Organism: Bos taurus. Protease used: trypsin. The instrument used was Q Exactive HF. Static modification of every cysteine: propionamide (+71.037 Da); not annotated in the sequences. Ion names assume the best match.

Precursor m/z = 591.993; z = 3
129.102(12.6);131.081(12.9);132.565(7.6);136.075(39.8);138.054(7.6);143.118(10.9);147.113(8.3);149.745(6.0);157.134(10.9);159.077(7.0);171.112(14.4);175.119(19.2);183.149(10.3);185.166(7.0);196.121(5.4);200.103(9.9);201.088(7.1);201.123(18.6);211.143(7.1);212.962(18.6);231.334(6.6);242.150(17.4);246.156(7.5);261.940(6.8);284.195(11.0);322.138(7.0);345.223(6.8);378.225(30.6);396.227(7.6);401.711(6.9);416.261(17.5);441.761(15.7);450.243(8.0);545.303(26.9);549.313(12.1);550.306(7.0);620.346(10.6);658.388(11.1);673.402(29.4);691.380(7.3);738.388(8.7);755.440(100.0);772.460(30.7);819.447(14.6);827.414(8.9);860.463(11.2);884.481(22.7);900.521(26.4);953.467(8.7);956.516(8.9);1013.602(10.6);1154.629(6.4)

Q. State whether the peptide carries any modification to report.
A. No.

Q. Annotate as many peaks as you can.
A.
mz,ion
755.440,y7
378.225,y7++
545.303,y5
884.481,y8
175.119,y1
416.261,y4
242.150,b2
819.447,b8
549.313,b5
658.388,y6
620.346,b6
183.149,internal PL-CO
200.103,internal AQ
450.243,b4
201.088,internal AE
211.143,internal PL
401.711,b8-NH3++

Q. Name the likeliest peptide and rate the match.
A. LQHAVAQAAEPLEGALR
Probability correct: 98%
Alternative assignments: -
Probable second peptide in the scan: AVIQVSQIVAR/2 at m/z 592.36, with b2 171.112, y2 246.156, b3 284.195, y3 345.223, y6 673.402, y8 900.521, y9 1013.602